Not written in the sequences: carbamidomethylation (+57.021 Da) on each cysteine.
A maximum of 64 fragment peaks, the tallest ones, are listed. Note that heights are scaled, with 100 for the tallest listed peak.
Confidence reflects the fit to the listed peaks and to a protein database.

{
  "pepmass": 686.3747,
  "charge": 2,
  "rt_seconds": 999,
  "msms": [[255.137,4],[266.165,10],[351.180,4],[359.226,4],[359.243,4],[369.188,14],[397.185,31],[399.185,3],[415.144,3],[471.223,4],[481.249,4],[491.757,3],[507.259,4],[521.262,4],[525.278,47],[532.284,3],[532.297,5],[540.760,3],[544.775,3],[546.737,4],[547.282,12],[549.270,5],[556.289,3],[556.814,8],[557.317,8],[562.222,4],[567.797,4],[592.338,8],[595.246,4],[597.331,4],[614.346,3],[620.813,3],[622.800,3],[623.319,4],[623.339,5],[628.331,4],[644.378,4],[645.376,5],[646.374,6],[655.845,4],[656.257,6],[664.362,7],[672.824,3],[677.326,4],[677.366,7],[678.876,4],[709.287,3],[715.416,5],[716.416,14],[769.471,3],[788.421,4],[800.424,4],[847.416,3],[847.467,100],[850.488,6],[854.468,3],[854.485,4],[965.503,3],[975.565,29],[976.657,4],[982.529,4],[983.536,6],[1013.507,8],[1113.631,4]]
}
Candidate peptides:
1. TSAHKPYLDAIR, high
Modifications: none | Molecular formula: C61H98N18O18 | Calculated monoisotopic mass: 1370.7306 Da | Share of listed intensity explained: 55% | Cleavages seen: 5 of 11 | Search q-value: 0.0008 | Observed mass: 1370.735 Da
Peak annotations: int. HK = 266.17; y3 = 359.24; a4 = 369.19; b4 = 397.19; b9^2 = 507.26; b5 = 525.28; y9^2 = 556.81; y9^2+i = 557.32; y10^2 = 592.34; precursor-H2O^2 = 677.37; y7 = 847.47; y8 = 975.57; b9 = 1013.51

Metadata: Taxon: Adineta vaga. The sample: material: whole animal soluble protein extract. The proteins underwent trypsin digestion. Source instrument: timsTOF Pro.